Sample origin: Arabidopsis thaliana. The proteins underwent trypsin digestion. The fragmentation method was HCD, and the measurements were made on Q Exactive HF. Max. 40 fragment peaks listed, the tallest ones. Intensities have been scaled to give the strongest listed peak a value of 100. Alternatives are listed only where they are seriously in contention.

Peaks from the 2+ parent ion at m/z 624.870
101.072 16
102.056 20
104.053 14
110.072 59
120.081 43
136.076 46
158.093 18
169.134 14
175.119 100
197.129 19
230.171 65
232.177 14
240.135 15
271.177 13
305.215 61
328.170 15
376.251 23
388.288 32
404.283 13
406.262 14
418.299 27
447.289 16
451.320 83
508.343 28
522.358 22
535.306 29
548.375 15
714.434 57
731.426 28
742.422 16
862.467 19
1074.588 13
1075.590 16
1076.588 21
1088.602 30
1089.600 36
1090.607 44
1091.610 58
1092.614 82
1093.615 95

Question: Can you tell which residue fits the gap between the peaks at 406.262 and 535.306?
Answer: A residue mass of 129.043, that of glutamate (E), matches the observed gap of 129.044.

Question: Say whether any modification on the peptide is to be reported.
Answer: Yes. Present: a TMTpro tag on the N-terminus.

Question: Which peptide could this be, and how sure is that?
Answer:
1. [TMTpro]-TEPVMVLR | 99%

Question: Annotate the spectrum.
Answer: 175.119 -> y1, 305.215 -> tag ion, 714.434 -> y6, 535.306 -> b2, 731.426 -> b4, 102.056 -> E immonium, 862.467 -> b5, 158.093 -> y1-NH3, 328.170 -> int. PVM, 104.053 -> M immonium, 406.262 -> b1, 271.177 -> y2-NH3

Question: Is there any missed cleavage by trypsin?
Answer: Zero missed sites.

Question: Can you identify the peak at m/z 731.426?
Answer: For m/z 731.426, the assignment is b4: the first 4 residues (TEPV), charge 1+.

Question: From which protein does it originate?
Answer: Eukaryotic translation initiation factor 2 subunit alpha (EIF2A, Q9FE78), residues 72 to 79 (other genes whose proteins hold it: 1).